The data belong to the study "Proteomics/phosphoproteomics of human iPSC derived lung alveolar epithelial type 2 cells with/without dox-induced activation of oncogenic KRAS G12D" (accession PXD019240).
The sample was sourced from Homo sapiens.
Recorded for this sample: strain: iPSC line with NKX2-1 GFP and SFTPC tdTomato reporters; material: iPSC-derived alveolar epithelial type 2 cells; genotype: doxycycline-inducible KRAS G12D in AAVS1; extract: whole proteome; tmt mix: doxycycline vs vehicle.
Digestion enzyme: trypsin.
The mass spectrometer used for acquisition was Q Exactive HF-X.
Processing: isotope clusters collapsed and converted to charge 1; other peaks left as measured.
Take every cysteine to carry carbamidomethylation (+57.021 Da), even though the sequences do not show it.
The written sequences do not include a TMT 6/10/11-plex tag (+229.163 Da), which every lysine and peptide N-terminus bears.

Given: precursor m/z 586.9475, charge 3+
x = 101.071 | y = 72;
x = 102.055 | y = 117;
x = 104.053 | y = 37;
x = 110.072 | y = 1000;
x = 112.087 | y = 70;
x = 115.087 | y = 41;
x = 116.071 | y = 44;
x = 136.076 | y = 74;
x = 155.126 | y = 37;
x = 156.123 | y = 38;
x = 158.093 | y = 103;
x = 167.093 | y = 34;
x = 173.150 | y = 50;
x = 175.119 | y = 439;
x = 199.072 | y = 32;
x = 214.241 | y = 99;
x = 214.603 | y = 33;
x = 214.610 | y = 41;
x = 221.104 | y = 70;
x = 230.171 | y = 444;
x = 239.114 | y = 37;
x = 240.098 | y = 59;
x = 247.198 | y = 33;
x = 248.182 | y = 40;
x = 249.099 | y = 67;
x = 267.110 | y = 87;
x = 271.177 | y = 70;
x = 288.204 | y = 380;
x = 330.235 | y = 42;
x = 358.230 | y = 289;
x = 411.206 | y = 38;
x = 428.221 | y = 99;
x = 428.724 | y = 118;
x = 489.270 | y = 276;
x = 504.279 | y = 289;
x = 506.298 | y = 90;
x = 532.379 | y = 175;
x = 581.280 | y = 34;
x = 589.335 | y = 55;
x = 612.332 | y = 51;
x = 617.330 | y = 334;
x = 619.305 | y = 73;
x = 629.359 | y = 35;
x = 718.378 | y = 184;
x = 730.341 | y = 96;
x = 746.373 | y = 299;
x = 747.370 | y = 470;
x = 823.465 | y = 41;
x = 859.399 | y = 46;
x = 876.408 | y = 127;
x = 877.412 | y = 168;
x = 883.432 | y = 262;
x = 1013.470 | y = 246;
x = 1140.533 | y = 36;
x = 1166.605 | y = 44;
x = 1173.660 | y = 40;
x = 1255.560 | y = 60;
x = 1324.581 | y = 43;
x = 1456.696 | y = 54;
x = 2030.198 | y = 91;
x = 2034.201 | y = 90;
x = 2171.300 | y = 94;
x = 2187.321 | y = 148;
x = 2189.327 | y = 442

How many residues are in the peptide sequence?
It has 12 residues.

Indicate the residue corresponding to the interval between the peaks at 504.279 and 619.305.
Subtraction gives 115.026, which matches the residue mass of aspartate (D) (115.027).

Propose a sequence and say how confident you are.
- QMQEHEQDSELR (confidence 99%)

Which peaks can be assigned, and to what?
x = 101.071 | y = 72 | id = immonium Q;
x = 102.055 | y = 117 | id = immonium E;
x = 104.053 | y = 37 | id = immonium M;
x = 110.072 | y = 1000 | id = immonium H;
x = 112.087 | y = 70 | id = immonium R-NH3;
x = 115.087 | y = 41 | id = unassigned;
x = 116.071 | y = 44 | id = unassigned;
x = 136.076 | y = 74 | id = unassigned;
x = 155.126 | y = 37 | id = unassigned;
x = 156.123 | y = 38 | id = unassigned;
x = 158.093 | y = 103 | id = y1-NH3;
x = 167.093 | y = 34 | id = unassigned;
x = 173.150 | y = 50 | id = unassigned;
x = 175.119 | y = 439 | id = y1;
x = 199.072 | y = 32 | id = unassigned;
x = 214.241 | y = 99 | id = unassigned;
x = 214.603 | y = 33 | id = unassigned;
x = 214.610 | y = 41 | id = unassigned;
x = 221.104 | y = 70 | id = unassigned;
x = 230.171 | y = 444 | id = intact tag;
x = 239.114 | y = 37 | id = EH-CO internal;
x = 240.098 | y = 59 | id = unassigned;
x = 247.198 | y = 33 | id = unassigned;
x = 248.182 | y = 40 | id = unassigned;
x = 249.099 | y = 67 | id = EH-H2O internal;
x = 267.110 | y = 87 | id = EH internal;
x = 271.177 | y = 70 | id = y2-NH3;
x = 288.204 | y = 380 | id = y2;
x = 330.235 | y = 42 | id = a1;
x = 358.230 | y = 289 | id = b1;
x = 411.206 | y = 38 | id = unassigned;
x = 428.221 | y = 99 | id = unassigned;
x = 428.724 | y = 118 | id = unassigned;
x = 489.270 | y = 276 | id = b2;
x = 504.279 | y = 289 | id = y4;
x = 506.298 | y = 90 | id = unassigned;
x = 532.379 | y = 175 | id = unassigned;
x = 581.280 | y = 34 | id = unassigned;
x = 589.335 | y = 55 | id = a3;
x = 612.332 | y = 51 | id = unassigned;
x = 617.330 | y = 334 | id = b3;
x = 619.305 | y = 73 | id = y5;
x = 629.359 | y = 35 | id = unassigned;
x = 718.378 | y = 184 | id = a4;
x = 730.341 | y = 96 | id = y6-NH3;
x = 746.373 | y = 299 | id = b4;
x = 747.370 | y = 470 | id = y6;
x = 823.465 | y = 41 | id = unassigned;
x = 859.399 | y = 46 | id = unassigned;
x = 876.408 | y = 127 | id = y7;
x = 877.412 | y = 168 | id = unassigned;
x = 883.432 | y = 262 | id = b5;
x = 1013.470 | y = 246 | id = y8;
x = 1140.533 | y = 36 | id = b7;
x = 1166.605 | y = 44 | id = unassigned;
x = 1173.660 | y = 40 | id = unassigned;
x = 1255.560 | y = 60 | id = b8;
x = 1324.581 | y = 43 | id = b9-H2O;
x = 1456.696 | y = 54 | id = unassigned;
x = 2030.198 | y = 91 | id = unassigned;
x = 2034.201 | y = 90 | id = unassigned;
x = 2171.300 | y = 94 | id = unassigned;
x = 2187.321 | y = 148 | id = unassigned;
x = 2189.327 | y = 442 | id = unassigned

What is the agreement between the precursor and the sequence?
The deviation from the calculated m/z of 586.9475 is +0.1 ppm.

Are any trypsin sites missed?
Missed sites: 0.